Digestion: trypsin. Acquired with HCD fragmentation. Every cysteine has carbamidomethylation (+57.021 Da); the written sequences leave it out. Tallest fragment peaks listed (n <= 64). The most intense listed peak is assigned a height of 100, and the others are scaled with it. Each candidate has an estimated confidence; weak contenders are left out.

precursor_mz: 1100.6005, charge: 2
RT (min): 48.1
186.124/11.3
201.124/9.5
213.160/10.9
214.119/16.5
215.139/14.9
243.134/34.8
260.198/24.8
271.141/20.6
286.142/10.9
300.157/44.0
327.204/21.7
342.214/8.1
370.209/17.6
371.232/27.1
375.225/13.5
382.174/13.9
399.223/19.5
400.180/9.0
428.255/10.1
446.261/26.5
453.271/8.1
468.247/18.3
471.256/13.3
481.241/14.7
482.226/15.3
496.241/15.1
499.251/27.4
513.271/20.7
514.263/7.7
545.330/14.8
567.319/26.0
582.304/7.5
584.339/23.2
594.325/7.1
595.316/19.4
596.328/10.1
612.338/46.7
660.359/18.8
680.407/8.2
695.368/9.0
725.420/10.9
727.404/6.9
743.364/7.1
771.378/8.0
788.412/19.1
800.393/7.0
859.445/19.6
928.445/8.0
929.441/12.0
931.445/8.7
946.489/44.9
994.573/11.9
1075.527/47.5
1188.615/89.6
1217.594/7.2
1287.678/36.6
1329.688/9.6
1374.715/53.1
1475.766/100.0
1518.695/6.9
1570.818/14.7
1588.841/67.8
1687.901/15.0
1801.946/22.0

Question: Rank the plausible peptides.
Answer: IEGVNVLTSVIESAQDVADLK, 90%

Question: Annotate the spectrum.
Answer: 186.12 int(VN-CO); 213.16 int(VL); 214.12 int(VN); 215.14 a2; 243.13 b2; 260.20 y2; 271.14 int(GVN); 286.14 int(EGV); 300.16 b3; 327.20 int(NVL); 370.21 int(GVNV); 371.23 a4; 375.23 y3; 399.22 b4; 400.18 int(EGVN); 428.26 y4-H2O; 446.26 y4; 496.24 b5-NH3; 513.27 b5; 545.33 y5; 584.34 a6; 594.33 b6-H2O; 595.32 b6-NH3; 612.34 b6; 660.36 y6; 725.42 b7; 771.38 y7-NH3; 788.41 y7; 859.45 y8; 946.49 y9; 994.57 b10-H2O; 1075.53 y10; 1188.62 y11; 1287.68 y12; 1374.72 y13; 1475.77 y14; 1570.82 y15-H2O; 1588.84 y15; 1687.90 y16; 1801.95 y17

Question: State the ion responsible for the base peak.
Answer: m/z 1475.766 is due to y14, that is, the last 14 residues (TSVIESAQDVADLK), charge 1+.

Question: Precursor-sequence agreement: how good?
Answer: Against the calculated m/z of 1100.5890, the error is +10.5 ppm.

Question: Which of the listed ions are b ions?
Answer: b2, b3, b4, b5, b6 and b7.

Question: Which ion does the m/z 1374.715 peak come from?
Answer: The peak at m/z 1374.715 is the ion y13, which here means the last 13 residues (SVIESAQDVADLK), charge 1+.